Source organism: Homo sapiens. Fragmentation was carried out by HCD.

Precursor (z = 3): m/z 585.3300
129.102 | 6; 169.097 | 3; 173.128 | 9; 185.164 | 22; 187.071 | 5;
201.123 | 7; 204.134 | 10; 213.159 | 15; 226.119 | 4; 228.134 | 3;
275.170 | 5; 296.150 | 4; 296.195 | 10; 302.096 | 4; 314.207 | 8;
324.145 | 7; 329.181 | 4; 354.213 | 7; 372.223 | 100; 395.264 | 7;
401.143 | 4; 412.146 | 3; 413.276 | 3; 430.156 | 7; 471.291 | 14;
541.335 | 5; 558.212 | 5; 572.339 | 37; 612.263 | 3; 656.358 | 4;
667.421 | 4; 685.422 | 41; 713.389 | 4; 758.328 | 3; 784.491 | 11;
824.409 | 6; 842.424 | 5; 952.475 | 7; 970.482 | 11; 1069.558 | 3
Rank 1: IVTVQDGQ(deam)QVLTVPAGK [medium, 80%]; IVTVQDGQQ(deam)VLTVPAGK [very low, 5%]
Protein's organism: Homo sapiens
Interpreted peaks, taking the likeliest candidate: 129.102 is y_1-H2O | 169.097 is PA internal | 173.128 is VT-CO internal | 185.164 is a_2 | 187.071 is GQ(deam) internal | 201.123 is VT internal | 204.134 is y_2 | 213.159 is b_2 | 226.119 is PAG internal | 228.134 is VQ internal | 275.170 is y_3 | 296.195 is b_3-H2O | 302.096 is DGQ(deam) internal | 314.207 is b_3 | 329.181 is TVQ internal | 354.213 is y_4-H2O | 372.223 is y_4 | 395.264 is b_4-H2O | 413.276 is b_4 | 430.156 is QDGQ(deam) internal | 471.291 is y_5 | 541.335 is b_5 | 572.339 is y_6 | 656.358 is b_6 | 685.422 is y_7 | 784.491 is y_8 | 824.409 is b_8-H2O | 842.424 is b_8 | 952.475 is b_9-H2O | 970.482 is b_9 | 1069.558 is b_10